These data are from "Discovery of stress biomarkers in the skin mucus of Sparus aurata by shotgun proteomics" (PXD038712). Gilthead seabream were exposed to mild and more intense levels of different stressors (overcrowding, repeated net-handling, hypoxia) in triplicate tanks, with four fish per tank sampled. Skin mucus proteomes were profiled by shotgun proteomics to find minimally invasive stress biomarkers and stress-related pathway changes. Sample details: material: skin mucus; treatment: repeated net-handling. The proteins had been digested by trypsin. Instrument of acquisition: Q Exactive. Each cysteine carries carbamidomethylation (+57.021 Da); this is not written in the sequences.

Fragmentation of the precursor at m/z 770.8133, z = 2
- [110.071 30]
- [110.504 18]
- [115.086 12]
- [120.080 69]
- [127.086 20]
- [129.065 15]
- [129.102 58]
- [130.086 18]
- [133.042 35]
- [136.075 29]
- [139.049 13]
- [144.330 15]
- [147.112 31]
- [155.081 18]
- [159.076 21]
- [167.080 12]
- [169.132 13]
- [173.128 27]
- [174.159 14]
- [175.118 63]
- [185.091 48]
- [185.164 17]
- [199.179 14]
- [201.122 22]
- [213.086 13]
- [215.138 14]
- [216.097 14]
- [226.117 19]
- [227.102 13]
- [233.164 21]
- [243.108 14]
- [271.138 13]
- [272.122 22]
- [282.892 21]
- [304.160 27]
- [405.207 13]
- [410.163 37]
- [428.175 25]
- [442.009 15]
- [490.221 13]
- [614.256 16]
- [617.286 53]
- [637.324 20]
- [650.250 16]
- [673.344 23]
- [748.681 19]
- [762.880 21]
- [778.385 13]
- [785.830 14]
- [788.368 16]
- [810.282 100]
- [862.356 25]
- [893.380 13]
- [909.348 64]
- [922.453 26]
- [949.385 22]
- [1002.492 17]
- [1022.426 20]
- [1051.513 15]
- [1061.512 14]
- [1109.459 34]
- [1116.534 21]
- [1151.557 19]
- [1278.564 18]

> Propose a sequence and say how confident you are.
(+42.01)-AASCSLVCCGEER, probability 99%

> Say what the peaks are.
133.04: immonium C(cam)
167.08: b2-H2O
175.12: y1
185.09: b2
272.12: b3
304.16: y2
490.22: y4
614.26: b6-H2O
650.25: y5
810.28: y6
909.35: y7
1022.43: y8
1109.46: y9

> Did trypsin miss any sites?
No, none.

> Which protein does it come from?
RNA polymerase I subunit E (polr1e, A0A671UFC8), residues 28 to 40.

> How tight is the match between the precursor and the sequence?
Error in ppm: +0.3 (calculated m/z 770.8131).

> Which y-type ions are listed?
y1, y2, y4, y5, y6, y7, y8 and y9.